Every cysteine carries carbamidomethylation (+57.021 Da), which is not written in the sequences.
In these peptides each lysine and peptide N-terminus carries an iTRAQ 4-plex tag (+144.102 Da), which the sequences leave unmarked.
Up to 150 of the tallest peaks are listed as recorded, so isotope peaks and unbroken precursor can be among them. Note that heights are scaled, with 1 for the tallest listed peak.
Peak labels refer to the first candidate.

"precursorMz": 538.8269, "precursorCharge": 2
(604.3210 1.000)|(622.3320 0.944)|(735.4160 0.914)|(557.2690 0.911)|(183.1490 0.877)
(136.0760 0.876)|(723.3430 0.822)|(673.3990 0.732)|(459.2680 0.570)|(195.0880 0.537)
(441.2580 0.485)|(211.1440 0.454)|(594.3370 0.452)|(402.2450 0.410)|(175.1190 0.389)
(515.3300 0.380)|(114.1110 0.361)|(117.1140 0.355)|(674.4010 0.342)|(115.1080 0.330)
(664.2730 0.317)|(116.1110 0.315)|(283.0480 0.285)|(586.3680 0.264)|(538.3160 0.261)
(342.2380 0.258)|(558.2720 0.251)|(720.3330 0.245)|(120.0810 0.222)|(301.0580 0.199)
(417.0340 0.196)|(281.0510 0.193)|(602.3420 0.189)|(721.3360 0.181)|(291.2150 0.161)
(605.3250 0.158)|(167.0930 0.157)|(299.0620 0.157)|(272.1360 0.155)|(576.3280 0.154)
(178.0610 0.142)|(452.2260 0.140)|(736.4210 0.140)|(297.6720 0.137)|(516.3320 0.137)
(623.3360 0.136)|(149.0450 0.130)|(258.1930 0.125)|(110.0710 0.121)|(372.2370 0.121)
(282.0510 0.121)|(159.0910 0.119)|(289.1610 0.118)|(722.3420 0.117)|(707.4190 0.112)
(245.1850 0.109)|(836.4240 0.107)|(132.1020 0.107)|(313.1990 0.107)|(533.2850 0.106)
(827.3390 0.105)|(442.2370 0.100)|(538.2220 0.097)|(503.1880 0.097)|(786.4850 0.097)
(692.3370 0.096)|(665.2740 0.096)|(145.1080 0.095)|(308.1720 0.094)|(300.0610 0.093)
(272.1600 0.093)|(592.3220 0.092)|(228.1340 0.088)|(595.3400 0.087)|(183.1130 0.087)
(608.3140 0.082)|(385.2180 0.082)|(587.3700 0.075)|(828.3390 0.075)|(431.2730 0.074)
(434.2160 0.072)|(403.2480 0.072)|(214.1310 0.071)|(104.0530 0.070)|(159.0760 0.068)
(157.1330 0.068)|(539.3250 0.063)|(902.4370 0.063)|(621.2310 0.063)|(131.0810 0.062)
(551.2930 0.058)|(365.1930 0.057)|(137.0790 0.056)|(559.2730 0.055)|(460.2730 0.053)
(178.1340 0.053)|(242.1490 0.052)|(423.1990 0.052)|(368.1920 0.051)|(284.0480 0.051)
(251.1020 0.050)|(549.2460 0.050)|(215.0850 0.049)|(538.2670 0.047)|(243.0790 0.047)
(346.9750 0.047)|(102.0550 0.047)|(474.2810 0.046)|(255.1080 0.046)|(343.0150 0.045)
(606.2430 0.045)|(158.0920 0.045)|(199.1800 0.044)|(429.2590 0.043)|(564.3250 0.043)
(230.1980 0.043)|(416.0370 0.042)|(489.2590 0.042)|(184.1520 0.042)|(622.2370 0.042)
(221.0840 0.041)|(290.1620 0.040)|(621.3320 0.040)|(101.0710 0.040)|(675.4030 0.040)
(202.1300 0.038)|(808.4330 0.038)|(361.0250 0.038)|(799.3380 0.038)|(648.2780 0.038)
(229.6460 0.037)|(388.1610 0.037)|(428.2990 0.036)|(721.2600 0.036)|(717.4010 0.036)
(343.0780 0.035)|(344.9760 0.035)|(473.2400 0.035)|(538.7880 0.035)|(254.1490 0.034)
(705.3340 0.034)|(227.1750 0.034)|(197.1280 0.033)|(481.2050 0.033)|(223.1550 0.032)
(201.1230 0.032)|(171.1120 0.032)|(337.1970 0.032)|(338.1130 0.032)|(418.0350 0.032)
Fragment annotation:
mz,ion
132.10,y1
245.19,y2
342.24,y3
258.19,b1
372.24,b2
459.27,b3
622.33,b4
735.42,b5
227.18,y2-H2O
441.26,b3-H2O
442.24,b3-NH3
604.32,b4-H2O
717.40,b5-H2O
230.20,a1
431.27,a3
594.34,a4
707.42,a5
136.08,imm. Y
145.11,whole tag
114.11,tag reporter
115.11,tag reporter
116.11,tag reporter
117.11,tag reporter
137.08,imm. Y 13C
460.27,b3 13C
595.34,a4 13C
605.33,b4-H2O 13C
623.34,b4 13C
736.42,b5 13C
Suggested sequence: INSYIPIL 0.99
Mods: only the fixed ones
Precursor error: -0.6 ppm
Matched intensity: 35%
Source protein: V-type proton ATPase subunit d 2 (Atp6v0d2, Q80SY3)
Residues: 343-350
Taxon: Mus musculus
Measured neutral mass: 1075.639 Da
Order not shown by the fragments: none

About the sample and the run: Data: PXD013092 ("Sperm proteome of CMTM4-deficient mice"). Sample source (organism): Mus musculus. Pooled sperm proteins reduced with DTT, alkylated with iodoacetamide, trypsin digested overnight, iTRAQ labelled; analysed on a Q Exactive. Experimental condition: material: sperm; itraq mix: Cmtm4 knockout and wild type. Proteins were cut into peptides with trypsin. Tandem mass spectra were obtained on Q Exactive.